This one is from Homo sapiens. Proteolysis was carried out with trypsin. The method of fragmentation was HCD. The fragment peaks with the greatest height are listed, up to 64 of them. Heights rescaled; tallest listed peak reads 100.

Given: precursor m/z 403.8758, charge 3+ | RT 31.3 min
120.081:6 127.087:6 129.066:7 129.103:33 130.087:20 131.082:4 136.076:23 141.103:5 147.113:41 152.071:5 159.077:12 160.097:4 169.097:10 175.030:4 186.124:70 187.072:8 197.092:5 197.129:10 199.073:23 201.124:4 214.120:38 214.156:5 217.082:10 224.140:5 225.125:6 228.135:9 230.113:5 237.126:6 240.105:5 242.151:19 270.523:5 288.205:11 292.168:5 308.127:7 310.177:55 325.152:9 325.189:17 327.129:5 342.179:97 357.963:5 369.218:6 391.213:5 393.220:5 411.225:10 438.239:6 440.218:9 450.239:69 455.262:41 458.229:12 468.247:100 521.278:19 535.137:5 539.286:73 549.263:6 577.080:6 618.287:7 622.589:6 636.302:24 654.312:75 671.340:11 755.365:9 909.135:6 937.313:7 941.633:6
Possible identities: {"NVQLTDAGTYK": "firm"}
PTMs: none | Monoisotopic mass: 1208.6037 Da | Matched intensity: 83% | Observed mass: 1208.606 Da
Peak identities:
129.066	internal AG
129.103	y1-H2O
130.087	y1-NH3
131.082	internal GT-CO
136.076	immonium Y
147.113	y1
159.077	internal GT
186.124	a2
187.072	internal DA
197.092	b2-NH3
199.073	internal TD-H2O
214.120	b2
214.156	internal QL-CO
217.082	internal TD
228.135	internal VQ
230.113	internal AGT
242.151	internal QL
292.168	y2-H2O
310.177	y2
325.152	b3-NH3
342.179	b3
393.220	y3-H2O
411.225	y3
438.239	b4-NH3
450.239	y4-H2O
455.262	b4
458.229	internal QLTD
468.247	y4
521.278	y5-H2O
539.286	y5
636.302	y6-H2O
654.312	y6
671.340	b6
755.365	y7